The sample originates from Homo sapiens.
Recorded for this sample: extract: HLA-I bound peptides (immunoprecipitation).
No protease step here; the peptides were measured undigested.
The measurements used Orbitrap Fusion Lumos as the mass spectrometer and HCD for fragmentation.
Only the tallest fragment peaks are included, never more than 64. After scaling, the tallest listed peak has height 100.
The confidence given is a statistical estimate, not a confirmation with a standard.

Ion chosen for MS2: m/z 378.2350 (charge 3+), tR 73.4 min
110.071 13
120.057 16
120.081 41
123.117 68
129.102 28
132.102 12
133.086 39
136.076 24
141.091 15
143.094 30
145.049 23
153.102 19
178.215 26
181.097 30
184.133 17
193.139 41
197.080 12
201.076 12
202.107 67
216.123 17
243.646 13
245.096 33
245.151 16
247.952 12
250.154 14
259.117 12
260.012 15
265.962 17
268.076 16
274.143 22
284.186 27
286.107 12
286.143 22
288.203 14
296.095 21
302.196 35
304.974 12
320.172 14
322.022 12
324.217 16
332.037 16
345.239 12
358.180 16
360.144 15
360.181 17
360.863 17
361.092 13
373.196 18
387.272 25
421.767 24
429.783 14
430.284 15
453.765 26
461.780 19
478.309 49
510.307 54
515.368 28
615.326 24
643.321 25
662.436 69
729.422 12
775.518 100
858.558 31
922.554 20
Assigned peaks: {"y6": 775.518, "y5": 662.436, "y8++": 510.307, "y8-CH4SO++": 478.309, "imm(F)": 120.081, "y7-CH4SO": 858.558, "y4": 515.368, "y3": 387.272, "y7": 922.554, "y7++": 461.780, "b3": 358.180, "y2": 288.203, "y7-CH4SO++": 429.783, "y1": 132.102}
Candidate: LPM(ox)LFKVRL
Match confidence: near certain
Modified residues: oxidation on M3
Mass error: -0.6 ppm
Backbone bonds with an ion: 8 of 8
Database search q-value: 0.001
Protein's organism: Homo sapiens
Precursor neutral mass: 1131.683 Da
Stretches of unproven order: none